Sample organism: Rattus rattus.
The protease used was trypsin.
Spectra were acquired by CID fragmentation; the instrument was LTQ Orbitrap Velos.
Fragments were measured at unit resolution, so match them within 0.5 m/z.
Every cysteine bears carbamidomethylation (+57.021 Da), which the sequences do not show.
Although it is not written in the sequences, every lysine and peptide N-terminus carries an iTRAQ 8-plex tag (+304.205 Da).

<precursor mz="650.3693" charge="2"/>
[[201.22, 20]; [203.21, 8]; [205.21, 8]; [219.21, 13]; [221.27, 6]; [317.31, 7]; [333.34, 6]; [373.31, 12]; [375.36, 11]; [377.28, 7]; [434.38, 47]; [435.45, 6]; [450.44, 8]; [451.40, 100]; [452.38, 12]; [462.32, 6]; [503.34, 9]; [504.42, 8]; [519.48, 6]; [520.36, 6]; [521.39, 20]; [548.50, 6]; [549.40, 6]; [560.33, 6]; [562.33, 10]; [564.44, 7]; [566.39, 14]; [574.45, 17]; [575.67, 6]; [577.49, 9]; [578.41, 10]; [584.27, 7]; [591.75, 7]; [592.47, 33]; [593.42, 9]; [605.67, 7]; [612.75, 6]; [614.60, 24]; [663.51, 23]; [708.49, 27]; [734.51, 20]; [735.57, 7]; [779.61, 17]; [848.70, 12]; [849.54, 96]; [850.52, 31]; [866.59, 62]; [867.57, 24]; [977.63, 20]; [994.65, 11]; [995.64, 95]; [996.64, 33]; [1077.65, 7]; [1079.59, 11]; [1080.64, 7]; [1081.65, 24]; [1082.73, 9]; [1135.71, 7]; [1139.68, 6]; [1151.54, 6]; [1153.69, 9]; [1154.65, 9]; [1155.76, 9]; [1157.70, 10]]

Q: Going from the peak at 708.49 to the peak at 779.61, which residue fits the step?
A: Here the gap is 71.12, a match for alanine (A) with its residue mass of 71.04.

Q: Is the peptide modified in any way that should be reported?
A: No, none to report.

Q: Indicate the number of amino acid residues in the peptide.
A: The peptide has 7 residues.

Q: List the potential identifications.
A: ESAAADK
Conf.: near certain, 99%

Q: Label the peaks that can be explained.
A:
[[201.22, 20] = n/a; [203.21, 8] = n/a; [205.21, 8] = n/a; [219.21, 13] = n/a; [221.27, 6] = n/a; [317.31, 7] = n/a; [333.34, 6] = n/a; [373.31, 12] = n/a; [375.36, 11] = n/a; [377.28, 7] = n/a; [434.38, 47] = b(1); [435.45, 6] = b(1) M+1; [450.44, 8] = n/a; [451.40, 100] = y(1); [452.38, 12] = y(1) M+1; [462.32, 6] = n/a; [503.34, 9] = b(2)-18; [504.42, 8] = n/a; [519.48, 6] = n/a; [520.36, 6] = n/a; [521.39, 20] = b(2); [548.50, 6] = y(2)-18; [549.40, 6] = n/a; [560.33, 6] = n/a; [562.33, 10] = n/a; [564.44, 7] = a(3); [566.39, 14] = y(2); [574.45, 17] = b(3)-18; [575.67, 6] = n/a; [577.49, 9] = n/a; [578.41, 10] = n/a; [584.27, 7] = n/a; [591.75, 7] = n/a; [592.47, 33] = b(3); [593.42, 9] = b(3) M+1; [605.67, 7] = n/a; [612.75, 6] = n/a; [614.60, 24] = n/a; [663.51, 23] = b(4); [708.49, 27] = y(4); [734.51, 20] = b(5); [735.57, 7] = b(5) M+1; [779.61, 17] = y(5); [848.70, 12] = n/a; [849.54, 96] = b(6); [850.52, 31] = b(6) M+1; [866.59, 62] = y(6); [867.57, 24] = y(6) M+1; [977.63, 20] = n/a; [994.65, 11] = n/a; [995.64, 95] = n/a; [996.64, 33] = n/a; [1077.65, 7] = n/a; [1079.59, 11] = n/a; [1080.64, 7] = n/a; [1081.65, 24] = n/a; [1082.73, 9] = n/a; [1135.71, 7] = n/a; [1139.68, 6] = n/a; [1151.54, 6] = n/a; [1153.69, 9] = n/a; [1154.65, 9] = n/a; [1155.76, 9] = n/a; [1157.70, 10] = n/a]